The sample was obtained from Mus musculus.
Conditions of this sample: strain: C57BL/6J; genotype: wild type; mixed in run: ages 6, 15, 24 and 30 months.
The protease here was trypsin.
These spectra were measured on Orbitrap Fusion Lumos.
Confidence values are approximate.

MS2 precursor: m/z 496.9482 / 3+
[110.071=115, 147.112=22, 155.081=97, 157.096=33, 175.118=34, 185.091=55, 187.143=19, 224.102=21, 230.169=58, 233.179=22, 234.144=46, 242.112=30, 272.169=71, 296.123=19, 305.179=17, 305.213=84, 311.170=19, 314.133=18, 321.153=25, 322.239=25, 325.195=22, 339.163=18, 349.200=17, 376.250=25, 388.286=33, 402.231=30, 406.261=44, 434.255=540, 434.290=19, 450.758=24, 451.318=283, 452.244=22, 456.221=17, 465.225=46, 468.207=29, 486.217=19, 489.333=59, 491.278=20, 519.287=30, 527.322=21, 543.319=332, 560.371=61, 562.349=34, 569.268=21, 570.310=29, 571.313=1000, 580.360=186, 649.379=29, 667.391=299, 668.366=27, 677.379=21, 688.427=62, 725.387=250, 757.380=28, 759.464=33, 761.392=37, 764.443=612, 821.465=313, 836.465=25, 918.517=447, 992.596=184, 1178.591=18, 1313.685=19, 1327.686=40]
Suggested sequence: (+304.21)-EHPGPSEK(+304.21) [99%]
PTMs: a TMTpro tag on the N-terminus and a TMTpro tag on K8; Formula: C53[13C]14H107N13[15N]4O20; Calculated mass: 1487.8229 Da; Intensity explained: 81%; Bond coverage: 7 of 7; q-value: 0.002; Observed mass: 1487.823 Da; Order not shown by the fragments: none
Assigned peaks: y1 = 451.318 | y2 = 580.360 | y3 = 667.391 | y4 = 764.443 | y5 = 821.465 | y6 = 918.517 | b1 = 434.255 | b2 = 571.313 | b3 = 668.366 | b4 = 725.387 | y1-NH3 = 434.290 | y2-H2O = 562.349 | y3-H2O = 649.379 | y3-H2O++ = 325.195 | y5-H2O++ = 402.231 | y6-H2O++ = 450.758 | y7-H2O++ = 519.287 | a1 = 406.261 | a2 = 543.319 | internal PG = 155.081 | internal PS-CO = 157.096 | internal PS = 185.091 | internal GPS-H2O = 224.102 | internal GPS = 242.112 | internal PSE-H2O = 296.123 | internal PSE = 314.133 | internal PGPS = 339.163 | internal PGPSE = 468.207 | Imm-H = 110.071 | whole tag = 305.213